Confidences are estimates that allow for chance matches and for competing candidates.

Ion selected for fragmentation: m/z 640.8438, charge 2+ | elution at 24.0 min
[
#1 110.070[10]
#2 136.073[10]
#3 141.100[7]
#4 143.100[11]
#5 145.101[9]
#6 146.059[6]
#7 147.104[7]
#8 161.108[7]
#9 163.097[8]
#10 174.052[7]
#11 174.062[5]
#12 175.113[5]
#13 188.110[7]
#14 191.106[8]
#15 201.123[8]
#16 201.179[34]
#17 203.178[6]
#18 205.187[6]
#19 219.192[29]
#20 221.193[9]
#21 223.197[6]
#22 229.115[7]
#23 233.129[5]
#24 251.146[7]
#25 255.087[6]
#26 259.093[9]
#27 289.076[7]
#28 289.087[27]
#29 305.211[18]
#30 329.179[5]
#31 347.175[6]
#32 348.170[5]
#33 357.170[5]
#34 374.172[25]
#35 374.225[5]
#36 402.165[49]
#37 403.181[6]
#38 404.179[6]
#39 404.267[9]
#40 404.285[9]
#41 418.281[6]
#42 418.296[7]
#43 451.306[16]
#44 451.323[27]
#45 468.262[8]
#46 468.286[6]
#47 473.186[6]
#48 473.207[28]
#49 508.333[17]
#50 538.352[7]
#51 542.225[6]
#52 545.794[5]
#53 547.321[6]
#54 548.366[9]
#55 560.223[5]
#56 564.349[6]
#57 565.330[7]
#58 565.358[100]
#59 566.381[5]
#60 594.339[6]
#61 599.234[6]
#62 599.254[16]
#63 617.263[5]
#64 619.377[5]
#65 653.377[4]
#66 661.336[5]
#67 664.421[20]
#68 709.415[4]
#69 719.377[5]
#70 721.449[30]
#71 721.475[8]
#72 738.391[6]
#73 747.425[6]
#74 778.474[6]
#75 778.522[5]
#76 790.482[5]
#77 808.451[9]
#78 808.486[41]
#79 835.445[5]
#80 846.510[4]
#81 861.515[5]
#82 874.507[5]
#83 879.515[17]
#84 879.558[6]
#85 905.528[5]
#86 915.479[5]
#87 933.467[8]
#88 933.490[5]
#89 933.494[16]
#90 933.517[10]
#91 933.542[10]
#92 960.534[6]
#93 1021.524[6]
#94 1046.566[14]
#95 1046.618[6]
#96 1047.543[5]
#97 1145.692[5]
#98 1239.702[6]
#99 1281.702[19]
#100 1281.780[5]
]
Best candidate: (ac)-MDLASGVGGK(itraq8) (high)
Mods: acetylation on the N-terminus and an iTRAQ 8-plex tag on K10; Calculated mass: 1279.6749 Da; Mass error: -1.4 ppm; Cleavages seen: 8 of 9; Order not fixed by the main ion series: M1-D2
Assignments: b2 289.087, whole tag 305.211, internal LASG 329.179, a3 374.172, b3 402.165, y1 451.323, b4 473.207, y2 508.333, b5-H2O 542.225, y3 565.358, b6-H2O 599.254, b6 617.263, y4 664.421, y5 721.449, y6-H2O 790.482, y6 808.486, y7-H2O 861.515, y7 879.515

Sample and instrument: The sample was sourced from Arachis hypogaea. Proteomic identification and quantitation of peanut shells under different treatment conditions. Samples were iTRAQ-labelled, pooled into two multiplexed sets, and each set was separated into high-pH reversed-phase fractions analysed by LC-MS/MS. The sample: run type: fraction series; material: shell; extract: high-pH reversed-phase peptide fraction; itraq channels: mixed treatment conditions. Proteolysis was carried out with trypsin. Acquired on TripleTOF 5600.